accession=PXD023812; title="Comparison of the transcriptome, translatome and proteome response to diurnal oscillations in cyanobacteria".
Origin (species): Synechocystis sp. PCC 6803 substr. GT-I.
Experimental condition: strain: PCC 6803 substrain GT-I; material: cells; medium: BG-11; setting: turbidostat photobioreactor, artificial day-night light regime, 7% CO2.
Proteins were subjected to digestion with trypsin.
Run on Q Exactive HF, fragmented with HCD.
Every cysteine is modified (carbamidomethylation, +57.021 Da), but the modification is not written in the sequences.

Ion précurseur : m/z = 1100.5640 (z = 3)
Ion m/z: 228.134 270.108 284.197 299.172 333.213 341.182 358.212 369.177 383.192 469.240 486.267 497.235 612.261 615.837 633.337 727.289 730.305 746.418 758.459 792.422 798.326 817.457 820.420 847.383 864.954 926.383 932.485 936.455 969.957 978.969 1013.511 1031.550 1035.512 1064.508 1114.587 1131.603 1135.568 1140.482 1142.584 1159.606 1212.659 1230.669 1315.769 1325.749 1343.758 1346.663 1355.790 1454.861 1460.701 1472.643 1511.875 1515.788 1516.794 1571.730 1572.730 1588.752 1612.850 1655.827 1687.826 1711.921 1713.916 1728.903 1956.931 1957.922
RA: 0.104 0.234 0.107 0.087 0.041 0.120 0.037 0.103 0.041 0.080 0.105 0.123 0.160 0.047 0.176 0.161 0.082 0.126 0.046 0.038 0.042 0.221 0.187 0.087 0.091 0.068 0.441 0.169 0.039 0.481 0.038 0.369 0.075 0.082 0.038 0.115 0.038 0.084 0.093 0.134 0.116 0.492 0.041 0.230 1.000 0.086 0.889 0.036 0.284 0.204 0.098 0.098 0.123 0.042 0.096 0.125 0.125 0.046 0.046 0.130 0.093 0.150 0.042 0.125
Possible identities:
* ELTEPLHPTLVLPGDVQDDAQVDALFH[Oxidation]SVK, probability 80%
* anything else, probability 20%
Observed mass: 3298.670 Da
Peak identities: 228.134 -> internal-VQ, 270.108 -> internal-PGD, 299.172 -> internal-AQV, 333.213 -> y3, 369.177 -> internal-PGDV, 383.192 -> internal-LPGD, 469.240 -> y4-NH3, 486.267 -> y4, 497.235 -> internal-PGDVQ, 612.261 -> internal-PGDVQD, 615.837 -> b11²⁺, 633.337 -> y5, 746.418 -> y6, 792.422 -> a7, 817.457 -> y7, 820.420 -> b7, 932.485 -> y8, 969.957 -> y18-H2O²⁺, 978.969 -> y18²⁺, 1031.550 -> y9, 1035.512 -> b19²⁺, 1131.603 -> b10, 1142.584 -> y10-NH3, 1159.606 -> y10, 1212.659 -> b11-H2O, 1230.669 -> b11, 1315.769 -> a12, 1325.749 -> b12-H2O, 1343.758 -> b12, 1460.701 -> y13, 1571.730 -> y14-NH3, 1588.752 -> y14, 1612.850 -> b15, 1687.826 -> y15, 1711.921 -> b16, 1956.931 -> y18